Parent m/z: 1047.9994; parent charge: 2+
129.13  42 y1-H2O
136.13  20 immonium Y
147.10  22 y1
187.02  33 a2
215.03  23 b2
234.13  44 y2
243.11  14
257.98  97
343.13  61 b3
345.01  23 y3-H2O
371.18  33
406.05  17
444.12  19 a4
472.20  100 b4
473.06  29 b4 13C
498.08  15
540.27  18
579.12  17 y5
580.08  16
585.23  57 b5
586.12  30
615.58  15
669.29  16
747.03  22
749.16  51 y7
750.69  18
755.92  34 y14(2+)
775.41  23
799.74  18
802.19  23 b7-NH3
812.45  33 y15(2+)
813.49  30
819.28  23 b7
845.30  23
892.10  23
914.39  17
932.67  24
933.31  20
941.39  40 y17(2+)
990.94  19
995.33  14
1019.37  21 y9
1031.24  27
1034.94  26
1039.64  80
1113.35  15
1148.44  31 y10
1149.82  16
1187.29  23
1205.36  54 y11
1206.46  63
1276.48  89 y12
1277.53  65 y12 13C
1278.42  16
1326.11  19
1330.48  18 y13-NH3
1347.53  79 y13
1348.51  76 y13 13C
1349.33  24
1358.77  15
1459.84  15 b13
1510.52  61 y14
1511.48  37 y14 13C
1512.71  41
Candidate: DVQELYAAGENRLGTDESK 99%
PTMs: none
Chemical formula: C87H139N25O35
Calculated monoisotopic mass: 2093.9865 Da
Share of listed intensity explained: 58%
Bonds covered: 14 of 18
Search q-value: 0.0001
Taxon: Xenopus laevis

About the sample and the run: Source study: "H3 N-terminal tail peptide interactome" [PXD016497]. Species sampled: Xenopus laevis. Experimental condition: material: egg extract; extract: biotinylated H3.3 N-terminal tail peptide pull-down, streptavidin beads. Digestion: trypsin. MS/MS on Orbitrap Fusion, fragmentation by HCD. MS2 resolution: low (0.5 m/z tolerance).